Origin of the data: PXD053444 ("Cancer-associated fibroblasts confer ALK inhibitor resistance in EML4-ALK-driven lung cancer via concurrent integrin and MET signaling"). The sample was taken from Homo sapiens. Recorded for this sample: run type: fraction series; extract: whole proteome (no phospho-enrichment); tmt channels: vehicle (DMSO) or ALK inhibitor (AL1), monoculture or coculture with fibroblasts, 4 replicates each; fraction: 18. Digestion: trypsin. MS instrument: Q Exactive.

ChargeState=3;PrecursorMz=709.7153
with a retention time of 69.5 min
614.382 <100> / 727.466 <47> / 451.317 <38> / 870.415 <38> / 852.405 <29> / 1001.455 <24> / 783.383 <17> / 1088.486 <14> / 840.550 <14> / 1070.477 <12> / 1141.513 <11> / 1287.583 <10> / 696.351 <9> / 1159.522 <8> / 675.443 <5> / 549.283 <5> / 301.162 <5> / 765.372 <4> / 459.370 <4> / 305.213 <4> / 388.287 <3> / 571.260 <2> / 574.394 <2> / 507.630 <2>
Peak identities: 614.382 = y2+, 727.466 = y3+, 451.317 = y1+, 870.415 = b5+, 852.405 = b5-H2O+, 1001.455 = b6+, 783.383 = b4+, 1088.486 = b7+, 840.550 = y4+, 1070.477 = b7-H2O+, 1141.513 = b8-H2O+, 1287.583 = b9+, 696.351 = b3+, 1159.522 = b8+, 549.283 = b2+, 765.372 = b4-H2O+, 305.213 = whole tag
Sequence: [+304.2071]-EDFSSMSAQLLYK[+304.2071] (confidence 99%)
Formula: C83[13C]14H153N17[15N]4O29S
Theoretical neutral mass: 2126.1215 Da
Share of listed intensity explained: 95%
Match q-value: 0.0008
Measured neutral mass: 2126.124 Da